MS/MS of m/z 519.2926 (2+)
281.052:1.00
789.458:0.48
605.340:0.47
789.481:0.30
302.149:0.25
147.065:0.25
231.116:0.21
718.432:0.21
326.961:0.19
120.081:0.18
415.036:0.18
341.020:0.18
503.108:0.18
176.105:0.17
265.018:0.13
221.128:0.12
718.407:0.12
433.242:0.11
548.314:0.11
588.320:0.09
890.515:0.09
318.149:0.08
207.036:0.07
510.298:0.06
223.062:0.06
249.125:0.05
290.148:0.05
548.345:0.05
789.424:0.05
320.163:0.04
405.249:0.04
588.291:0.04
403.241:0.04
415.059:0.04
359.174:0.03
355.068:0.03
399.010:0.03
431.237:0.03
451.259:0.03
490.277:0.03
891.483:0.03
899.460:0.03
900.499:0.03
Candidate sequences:
1. FTALGPYIR, probability 99%
Mods: none; Calculated monoisotopic mass: 1036.5706 Da; Backbone bonds with an ion: 6 of 8; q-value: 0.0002; Protein: Sigma factor-binding protein Crl (crl, P24251); Position in protein: 16-24; Organism: Escherichia coli; Neutral mass: 1036.571 Da
Annotation: y7 789.458 | y5 605.340 | b3-H2O 302.149 | b2-H2O 231.116 | y6 718.432 | F immonium 120.081 | a2 221.128 | b4 433.242 | y4 548.314 | y5-NH3 588.320 | y8 890.515 | b2 249.125 | b3 320.163 | a4 405.249 | y3 451.259

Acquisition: Proteolysis was carried out with trypsin. These spectra were measured on TripleTOF 5600.